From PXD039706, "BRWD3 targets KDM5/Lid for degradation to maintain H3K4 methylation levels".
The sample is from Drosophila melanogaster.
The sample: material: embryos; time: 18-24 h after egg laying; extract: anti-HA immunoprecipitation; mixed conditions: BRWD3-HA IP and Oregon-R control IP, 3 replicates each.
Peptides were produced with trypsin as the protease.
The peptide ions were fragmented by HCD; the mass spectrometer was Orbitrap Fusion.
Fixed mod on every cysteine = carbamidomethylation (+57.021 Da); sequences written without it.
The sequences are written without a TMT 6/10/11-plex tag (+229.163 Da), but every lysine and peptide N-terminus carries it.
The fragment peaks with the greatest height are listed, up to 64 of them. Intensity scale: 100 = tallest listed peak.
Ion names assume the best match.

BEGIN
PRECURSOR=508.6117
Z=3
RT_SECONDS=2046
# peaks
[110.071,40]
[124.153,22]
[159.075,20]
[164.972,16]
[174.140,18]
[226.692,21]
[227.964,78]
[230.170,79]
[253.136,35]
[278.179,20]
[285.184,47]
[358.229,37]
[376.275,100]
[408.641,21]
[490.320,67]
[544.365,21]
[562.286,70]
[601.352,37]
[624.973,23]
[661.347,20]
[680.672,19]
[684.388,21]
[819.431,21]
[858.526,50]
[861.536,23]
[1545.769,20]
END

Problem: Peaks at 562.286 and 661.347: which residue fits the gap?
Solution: Measured gap 99.061 versus residue mass 99.068: a match to valine (V).

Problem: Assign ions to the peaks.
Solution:
376.275	y1 +K
490.320	y2 +N
358.229	b1 +Q
562.286	b3 +M(+15.99)G
661.347	b4 +V
819.431	b6 +SA
601.352	y3-NH3
684.388	b5-CH4SO
230.170	whole tag

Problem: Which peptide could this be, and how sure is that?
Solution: QM(+15.99)GVSASQNK
Reliability: 0.99

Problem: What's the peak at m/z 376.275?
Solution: What appears at m/z 376.275 is y1, namely the last residue (K), charge 1+.

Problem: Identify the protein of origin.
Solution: Neuroglian (Nrg, P20241), residues 234 to 243; number of other genes with the same peptide: 1.